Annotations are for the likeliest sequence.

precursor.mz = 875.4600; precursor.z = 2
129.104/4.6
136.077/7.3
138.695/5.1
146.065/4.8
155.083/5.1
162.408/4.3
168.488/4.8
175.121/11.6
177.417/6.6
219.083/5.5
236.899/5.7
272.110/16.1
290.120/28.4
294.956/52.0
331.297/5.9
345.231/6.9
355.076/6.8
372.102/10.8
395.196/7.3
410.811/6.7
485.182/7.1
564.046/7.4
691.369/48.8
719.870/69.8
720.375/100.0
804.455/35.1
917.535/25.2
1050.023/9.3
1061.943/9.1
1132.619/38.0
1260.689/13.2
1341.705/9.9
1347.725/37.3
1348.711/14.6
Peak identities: 175.121 -> y1+ +R, 345.231 -> y3+ +GI, 691.369 -> y6+ +SQM, 804.455 -> y7+ +I, 917.535 -> y8+ +L, 1132.619 -> y10+ +SQ, 1260.689 -> y11+ +Q, 1347.725 -> y12+ +S, 219.083 -> b2+ +MS, 290.120 -> b3+ +A, 272.110 -> b3-H2O+
Candidate sequences:
1. MSALSQSQLISQMGIR (99%)
Molecular formula: C72H128N22O24S2
Monoisotopic mass: 1748.8913 Da
Mass error: +8.1 ppm
Intensity explained: 42%
From protein: TOX high mobility group box family member 2 (TOX2, Q96NM4)
Location: 177-192
Measured neutral mass: 1748.905 Da
Residues whose order the peaks leave open: M1-S2, S7-Q8, S11-M13, G14-I15

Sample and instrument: In terms of species, the sample is from Homo sapiens. The technique used to fragment the peptides was HCD.